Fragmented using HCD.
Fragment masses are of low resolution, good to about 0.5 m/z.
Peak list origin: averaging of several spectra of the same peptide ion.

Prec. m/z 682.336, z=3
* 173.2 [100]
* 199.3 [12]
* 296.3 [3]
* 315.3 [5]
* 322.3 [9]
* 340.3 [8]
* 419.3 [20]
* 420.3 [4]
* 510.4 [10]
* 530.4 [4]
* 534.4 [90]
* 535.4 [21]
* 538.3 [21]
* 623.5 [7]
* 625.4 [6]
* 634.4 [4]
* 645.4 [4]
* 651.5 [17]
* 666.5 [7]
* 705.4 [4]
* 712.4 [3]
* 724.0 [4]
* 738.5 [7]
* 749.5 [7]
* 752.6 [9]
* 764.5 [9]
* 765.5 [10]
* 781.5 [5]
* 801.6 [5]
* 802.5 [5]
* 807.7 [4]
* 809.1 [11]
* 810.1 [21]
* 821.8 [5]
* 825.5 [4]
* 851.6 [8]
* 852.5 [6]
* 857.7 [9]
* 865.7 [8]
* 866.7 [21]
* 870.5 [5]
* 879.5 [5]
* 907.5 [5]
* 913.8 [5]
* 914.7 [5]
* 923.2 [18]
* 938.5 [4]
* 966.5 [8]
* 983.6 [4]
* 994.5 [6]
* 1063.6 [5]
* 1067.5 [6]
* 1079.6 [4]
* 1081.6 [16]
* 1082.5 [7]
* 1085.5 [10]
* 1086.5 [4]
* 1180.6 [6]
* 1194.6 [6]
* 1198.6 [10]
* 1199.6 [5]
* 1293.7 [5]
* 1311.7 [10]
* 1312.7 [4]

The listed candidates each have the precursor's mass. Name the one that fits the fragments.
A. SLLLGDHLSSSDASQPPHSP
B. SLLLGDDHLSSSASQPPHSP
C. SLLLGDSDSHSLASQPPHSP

Candidate B. In terms of matched b and y ions, the counts are 8 for A, 14 for B and 10 for C.

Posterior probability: 0.99
Ion assignments:
340.3 → y3
534.4 → y5
749.5 → y7
907.5 → y9
994.5 → y10
1081.6 → y11
1194.6 → y12
666.5 → y13++
724.0 → y14++
781.5 → y15++
810.1 → y16++
866.7 → y17++
923.2 → y18++
851.6 → b8
322.3 → y3-H2O
419.3 → y4-H2O
645.4 → y6-NH3
1063.6 → y11-H2O
857.7 → y17-H2O++
296.3 → b3-H2O
173.2 → a2
420.3 → y4-H2O M+1
535.4 → y5 M+1
852.5 → b8 M+1
1082.5 → y11 M+1